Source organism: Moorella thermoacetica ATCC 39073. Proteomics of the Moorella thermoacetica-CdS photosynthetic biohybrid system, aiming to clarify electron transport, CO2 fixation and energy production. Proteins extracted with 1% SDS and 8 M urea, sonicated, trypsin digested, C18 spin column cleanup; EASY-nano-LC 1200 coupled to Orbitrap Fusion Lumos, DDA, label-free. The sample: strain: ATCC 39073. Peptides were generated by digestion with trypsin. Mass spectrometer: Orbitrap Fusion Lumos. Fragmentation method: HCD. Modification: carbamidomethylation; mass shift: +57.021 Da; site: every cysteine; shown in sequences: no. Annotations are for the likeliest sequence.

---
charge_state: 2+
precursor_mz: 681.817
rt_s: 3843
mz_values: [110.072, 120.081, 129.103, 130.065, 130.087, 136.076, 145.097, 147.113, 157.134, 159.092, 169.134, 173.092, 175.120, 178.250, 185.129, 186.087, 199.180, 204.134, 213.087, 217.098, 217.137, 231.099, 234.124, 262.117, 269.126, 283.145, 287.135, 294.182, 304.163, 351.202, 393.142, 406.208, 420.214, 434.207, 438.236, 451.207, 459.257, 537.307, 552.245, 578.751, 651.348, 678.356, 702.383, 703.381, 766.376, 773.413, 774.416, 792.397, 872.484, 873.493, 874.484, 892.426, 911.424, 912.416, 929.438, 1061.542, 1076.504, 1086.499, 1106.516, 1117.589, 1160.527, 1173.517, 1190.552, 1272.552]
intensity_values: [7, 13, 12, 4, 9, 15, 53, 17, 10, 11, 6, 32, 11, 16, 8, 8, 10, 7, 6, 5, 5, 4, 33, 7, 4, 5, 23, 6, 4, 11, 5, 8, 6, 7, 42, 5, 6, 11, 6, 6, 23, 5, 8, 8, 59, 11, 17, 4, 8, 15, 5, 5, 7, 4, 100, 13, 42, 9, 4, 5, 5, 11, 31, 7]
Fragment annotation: y1 +K (147.113), y2 +F (294.182), y3 +G (351.202), y4 +S (438.236), y5 +V (537.307), y6 +N (651.348), y7 +D (766.376), y8 +Y (929.438), y9 +F (1076.504), y10 +N (1190.552), b2 +TA (173.092), b3 +N (287.135), b4 +F (434.207), y1-18 (129.103), y1-17 (130.087), y8-18 (911.424), y8-17 (912.416), y10-17 (1173.517), b3-18 (269.126), a2 (145.097), a4 (406.208), int AN (186.087), int NF-28 (234.124), int NF (262.117), int YDN (393.142), immonium F (120.081), immonium Y (136.076)
Peptide: TANFYDNVSGFK
Est. probability: 0.99
Modifications: none | Elemental formula: C62H87N15O20 | Theoretical neutral mass: 1361.6252 Da | Share of listed intensity explained: 68% | Bond coverage: 10 of 11 | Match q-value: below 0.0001 | Observed mass: 1361.619 Da | Order not shown by the fragments: T1-A2